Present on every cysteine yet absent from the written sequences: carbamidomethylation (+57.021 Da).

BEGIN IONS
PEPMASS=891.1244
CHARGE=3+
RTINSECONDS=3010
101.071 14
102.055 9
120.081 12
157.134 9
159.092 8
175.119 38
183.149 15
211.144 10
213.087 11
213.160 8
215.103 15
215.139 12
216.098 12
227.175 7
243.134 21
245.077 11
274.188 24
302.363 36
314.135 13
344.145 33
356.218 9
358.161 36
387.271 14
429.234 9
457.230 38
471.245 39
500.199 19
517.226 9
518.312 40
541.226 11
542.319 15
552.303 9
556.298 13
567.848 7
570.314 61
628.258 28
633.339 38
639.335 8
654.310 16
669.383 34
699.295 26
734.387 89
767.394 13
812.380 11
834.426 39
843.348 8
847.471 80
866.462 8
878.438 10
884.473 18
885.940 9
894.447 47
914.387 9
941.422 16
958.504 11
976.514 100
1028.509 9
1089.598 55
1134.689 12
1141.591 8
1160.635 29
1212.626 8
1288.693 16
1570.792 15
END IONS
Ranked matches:
1. VDELLVSQPDTGEQALEITDMLVR - confident
PTMs: none | Molecular formula: C114H191N29O42S | Precursor mass error: +3.4 ppm | Explained intensity: 76% | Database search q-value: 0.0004 | From protein: Protein RecA (recA, Q05358) | Position in protein: 111-134 | Protein's organism: Legionella pneumophila | Precursor neutral mass: 2670.351 Da | Order taken from the database: V1-D2, S7-Q8, P9-E13
Peak labels:
101.071 → Imm-Q
102.055 → Imm-E
175.119 → y1
213.087 → int PD
213.160 → int LV
215.103 → b2
215.139 → int IT
216.098 → int SQ
227.175 → int LL
243.134 → int EL
245.077 → int DE
274.188 → y2
314.135 → int PDT
344.145 → b3
356.218 → int ELL
358.161 → int DEL
387.271 → y3
429.234 → a4
457.230 → b4
471.245 → int DELL
500.199 → int PDTGE
518.312 → y4
542.319 → a5
552.303 → b5-H2O
570.314 → b5
628.258 → int PDTGEQ
633.339 → y5
669.383 → b6
734.387 → y6
847.471 → y7
866.462 → b8-H2O
884.473 → b8
885.940 → y16-NH3++
894.447 → y16++
958.504 → y8-H2O
976.514 → y8
1089.598 → y9
1160.635 → y10
1288.693 → y11

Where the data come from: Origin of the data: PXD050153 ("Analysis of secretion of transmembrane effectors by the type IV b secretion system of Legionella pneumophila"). The biological source of the sample is Legionella pneumophila. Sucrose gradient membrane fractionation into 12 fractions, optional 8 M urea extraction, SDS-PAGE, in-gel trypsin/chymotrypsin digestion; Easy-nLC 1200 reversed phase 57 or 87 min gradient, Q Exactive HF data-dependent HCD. Digestion was done with trypsin. MS2 fragmentation method: HCD.